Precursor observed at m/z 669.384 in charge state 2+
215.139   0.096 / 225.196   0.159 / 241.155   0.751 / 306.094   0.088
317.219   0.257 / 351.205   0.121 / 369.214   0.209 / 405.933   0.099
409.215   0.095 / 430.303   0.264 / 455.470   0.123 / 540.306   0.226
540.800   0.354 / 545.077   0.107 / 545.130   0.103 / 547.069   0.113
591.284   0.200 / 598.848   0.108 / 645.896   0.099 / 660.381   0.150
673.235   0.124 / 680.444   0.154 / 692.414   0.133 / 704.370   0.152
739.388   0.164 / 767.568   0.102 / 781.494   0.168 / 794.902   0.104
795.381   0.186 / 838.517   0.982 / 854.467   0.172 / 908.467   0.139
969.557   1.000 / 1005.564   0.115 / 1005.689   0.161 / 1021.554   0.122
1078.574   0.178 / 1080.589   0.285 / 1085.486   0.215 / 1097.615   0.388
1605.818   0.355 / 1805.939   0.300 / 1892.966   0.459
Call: [Formyl]-IVQMGTHILGIK
Match probability: 0.65
Not ruled out: other 0.35
Precursor neutral mass: 1336.753 Da
Fragment matches: 317.219 [y3 +GIK], 430.303 [y4 +L], 680.444 [y6 +HI], 781.494 [y7 +T], 838.517 [y8 +G], 969.557 [y9 +M], 1097.615 [y10 +Q], 598.848 [y11++ +V], 241.155 [b2 +[Formyl]-IV], 369.214 [b3 +Q], 795.381 [b7], 908.467 [b8 +I], 1021.554 [b9 +L], 1078.574 [b10 +G], 1080.589 [y10-NH3], 540.306 [y10-H2O++], 540.800 [y10-NH3++], 351.205 [b3-H2O], 660.381 [p-H2O++]

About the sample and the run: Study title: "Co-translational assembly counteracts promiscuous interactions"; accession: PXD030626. The sample was taken from Saccharomyces cerevisiae. Sample conditions: material: affinity pull-down eluate. The digesting enzyme was trypsin. Spectra were acquired on Orbitrap Fusion Lumos. The peak lists were processed by MaxQuant, which moves fragments of known charge to their 1+ m/z.